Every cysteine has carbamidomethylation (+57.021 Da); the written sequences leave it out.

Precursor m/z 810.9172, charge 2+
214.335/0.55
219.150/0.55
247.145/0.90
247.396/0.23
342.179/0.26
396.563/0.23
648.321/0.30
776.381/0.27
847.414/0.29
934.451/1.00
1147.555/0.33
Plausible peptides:
  FVVQNVSAQK(lac)DGEK | 35%
Marked peaks: y8 934.451; b2 247.145; a2 219.150; y10 1147.555; y5 648.321; y7 847.414; y6 776.381; internal-VQN 342.179

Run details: The sample was taken from Homo sapiens. Experimental condition: strain: HepG2; material: cells; health: hepatoblastoma; genotype: SIRT1 knockout; extract: lysine lactylation peptide enrichment (pan anti-Kla). Proteins were cut into peptides with trypsin. Instrument: Q Exactive HF; fragmentation: HCD.